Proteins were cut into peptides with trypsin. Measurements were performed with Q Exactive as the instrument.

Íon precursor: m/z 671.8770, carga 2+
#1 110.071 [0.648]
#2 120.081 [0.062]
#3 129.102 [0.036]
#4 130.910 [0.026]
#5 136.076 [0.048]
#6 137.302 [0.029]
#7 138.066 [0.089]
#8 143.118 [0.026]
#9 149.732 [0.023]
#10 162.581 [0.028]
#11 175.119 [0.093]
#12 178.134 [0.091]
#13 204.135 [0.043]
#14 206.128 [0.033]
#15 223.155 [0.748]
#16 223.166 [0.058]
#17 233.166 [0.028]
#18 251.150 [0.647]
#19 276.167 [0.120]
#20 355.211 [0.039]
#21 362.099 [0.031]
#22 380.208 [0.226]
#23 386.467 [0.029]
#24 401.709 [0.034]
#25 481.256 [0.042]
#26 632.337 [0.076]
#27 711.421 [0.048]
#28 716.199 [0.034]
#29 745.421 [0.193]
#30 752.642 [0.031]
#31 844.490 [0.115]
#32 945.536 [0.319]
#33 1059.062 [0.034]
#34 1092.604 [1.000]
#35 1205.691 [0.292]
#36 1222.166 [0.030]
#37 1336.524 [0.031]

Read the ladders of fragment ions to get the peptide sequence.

Precursor: m/z 671.8770; charge: 2+; neutral mass: 1341.739 Da.

y ladder from the C-terminus, baseline water + proton = 19.018:
y1 175.119: +156.101 = R
y2 276.167: +101.048 = T
y ion 632.337: +356.170 = a gap, left open
y ion 745.421: +113.084 = L/I
y ion 844.490: +99.069 = V
y ion 945.536: +101.046 = T
y ion 1092.604: +147.068 = F
y ion 1205.691: +113.087 = L/I
From the final y ion to the full peptide (MH+): 137.06 = H

b ladder (N-terminus first), start = proton (1.007):
b2 251.150: +250.143 = a gap that fits H + L/I (order open)
b ion 711.421: +460.271 = a gap, left open

Partial sequence: HLFTVL(356.170 Da)TR. L is written for L/I.

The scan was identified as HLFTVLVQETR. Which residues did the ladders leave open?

356.170: VQE, 356.170 by calculation
Peptide mass: 1341.740 Da (calculated).

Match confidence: 99%
Fragment assignments: imm. H = 110.071; imm. F = 120.081; y1 = 175.119; a2 = 223.155; b2 = 251.150; y2 = 276.167; b3-H2O = 380.208; b4-H2O = 481.256; y5 = 632.337; b6 = 711.421; y6 = 745.421; y7 = 844.490; y8 = 945.536; y9 = 1092.604; y10 = 1205.691